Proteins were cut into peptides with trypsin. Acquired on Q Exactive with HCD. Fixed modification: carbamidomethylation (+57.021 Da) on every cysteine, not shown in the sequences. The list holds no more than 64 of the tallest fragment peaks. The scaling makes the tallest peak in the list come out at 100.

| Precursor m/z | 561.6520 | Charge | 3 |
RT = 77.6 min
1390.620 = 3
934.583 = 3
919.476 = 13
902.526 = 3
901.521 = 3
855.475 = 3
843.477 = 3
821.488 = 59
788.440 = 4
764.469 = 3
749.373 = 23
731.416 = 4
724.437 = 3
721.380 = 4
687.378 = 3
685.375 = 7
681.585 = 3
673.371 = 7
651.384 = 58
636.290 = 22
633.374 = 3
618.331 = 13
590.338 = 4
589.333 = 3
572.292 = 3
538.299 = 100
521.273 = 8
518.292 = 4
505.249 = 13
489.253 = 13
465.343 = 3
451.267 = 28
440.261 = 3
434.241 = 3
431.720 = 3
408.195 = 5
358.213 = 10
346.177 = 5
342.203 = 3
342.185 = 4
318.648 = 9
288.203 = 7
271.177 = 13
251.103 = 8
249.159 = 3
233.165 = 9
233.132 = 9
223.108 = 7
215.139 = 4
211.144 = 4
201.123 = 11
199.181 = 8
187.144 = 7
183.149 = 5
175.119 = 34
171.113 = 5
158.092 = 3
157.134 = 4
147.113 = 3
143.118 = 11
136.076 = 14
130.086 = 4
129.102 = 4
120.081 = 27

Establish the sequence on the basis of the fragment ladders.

Precursor neutral mass is 1681.934 Da (m/z 561.6520, charge state 3+).

Take water plus a proton (19.018) as the start and read the y series from the C-terminus:
y1 175.119: +156.101 = R
y2 288.203: +113.084 = L/I
y3 451.267: +163.064 = Y
y4 538.299: +87.032 = S
y5 651.384: +113.085 = L/I
y6 764.469: +113.085 = L/I
y7 821.488: +57.019 = G
Difference between MH+ and the last y ion: 861.45 = a stretch that the mass alone does not identify

b ions: N-terminus first, starting mass one proton (1.007):
b 342.185: +341.178 = a stretch that the mass alone does not identify
b 489.253: +147.068 = F
b 636.290: +147.037 = M(+15.99)
b 749.373: +113.083 = L/I
b 919.476: +170.103 = possibly A + V, or G + L/I

Given the precursor mass, the b ion at 749.373 and the y ion at 821.488 break bonds that are 113.09 apart: L/I

So far the sequence reads (341.178 Da)FM(+15.99)LLGLLSYLR, with masses in place of the unread parts. L stands for leucine or isoleucine, which have the same mass.

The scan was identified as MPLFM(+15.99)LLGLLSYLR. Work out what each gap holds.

MPL weighs 341.177, for the gap of 341.178.
Calculated mass 1681.930 Da; observed 1681.934 Da.

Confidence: 0.90
Lower-ranked matches: M(+15.99)PLFMLLGLLSYLR [0.05]
Fragment assignments for the leading candidate:
175.119,y1
288.203,y2
451.267,y3
538.299,y4
651.384,y5
764.469,y6
821.488,y7
342.185,b3
489.253,b4
636.290,b5
749.373,b6
919.476,b8
158.092,y1-NH3
271.177,y2-NH3
434.241,y3-NH3
521.273,y4-NH3
633.374,y5-H2O
589.333,y10-NH3^2
572.292,b5-CH4SO
685.375,b6-CH4SO
855.475,b8-CH4SO
721.380,a6
143.118,LG-CO internal
171.113,LG internal
183.149,PL-CO internal
201.123,LS internal
211.144,PL internal
223.108,SY-CO internal
251.103,SY internal
358.213,PLF internal
408.195,LFM(+15.99) internal
505.249,PLFM(+15.99) internal
618.331,PLFM(+15.99)L internal
731.416,PLFM(+15.99)LL internal
120.081,imm(F)
136.076,imm(Y)